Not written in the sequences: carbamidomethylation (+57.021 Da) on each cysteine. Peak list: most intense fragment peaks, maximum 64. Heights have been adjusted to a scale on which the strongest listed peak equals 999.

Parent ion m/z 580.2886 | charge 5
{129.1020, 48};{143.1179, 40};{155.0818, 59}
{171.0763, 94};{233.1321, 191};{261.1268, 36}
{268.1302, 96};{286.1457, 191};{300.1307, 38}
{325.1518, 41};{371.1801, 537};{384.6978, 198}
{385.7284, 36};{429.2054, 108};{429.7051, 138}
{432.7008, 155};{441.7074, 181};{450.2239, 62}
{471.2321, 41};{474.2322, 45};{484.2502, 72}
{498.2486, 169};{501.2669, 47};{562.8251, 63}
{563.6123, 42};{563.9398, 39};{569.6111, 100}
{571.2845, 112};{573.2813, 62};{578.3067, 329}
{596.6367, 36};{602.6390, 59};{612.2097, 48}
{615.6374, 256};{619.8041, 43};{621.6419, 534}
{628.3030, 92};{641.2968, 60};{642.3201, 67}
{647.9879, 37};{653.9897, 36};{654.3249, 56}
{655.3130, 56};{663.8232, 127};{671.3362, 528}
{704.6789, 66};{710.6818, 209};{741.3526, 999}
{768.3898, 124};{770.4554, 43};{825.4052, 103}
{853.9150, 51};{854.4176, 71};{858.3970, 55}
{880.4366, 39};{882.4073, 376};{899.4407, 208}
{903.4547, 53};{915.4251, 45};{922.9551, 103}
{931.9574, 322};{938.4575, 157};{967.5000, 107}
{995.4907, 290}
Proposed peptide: EGGKGPRGETGPAGRP(+15.99)GEVGPP(+15.99)GPP(+15.99)GPAGEK - 30%; alternatively anything else - 70%
Explained peaks: b20+++ at 621.6419, y7 at 671.3362, b20++ at 931.9574, b23+++ at 710.6818, y8++ at 384.6978, y10 at 938.4575, y8 at 768.3898, b5 at 429.2054, y9 at 825.4052, b20-H2O++ at 922.9551, b18+++ at 569.6111, GPP(+15.99) internal at 268.1302, b18++ isotope at 854.4176, b19+++ at 602.6390, b21+++ isotope at 654.3249, b19++ at 903.4547, b18++ at 853.9150, y1-H2O at 129.1020, y5 at 501.2669, GPP(+15.99)G internal at 325.1518, b21+++ at 653.9897

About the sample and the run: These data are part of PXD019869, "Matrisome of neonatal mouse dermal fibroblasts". The biological source of the sample is Mus musculus. Recorded for this sample: material: extracellular matrix deposited by neonatal dermal fibroblasts; genotype: wild type; extract: decellularized matrix, urea solubilized, deglycosylated, Lys-C/trypsin digest. Cleaved with trypsin. MS used: LTQ Orbitrap Velos.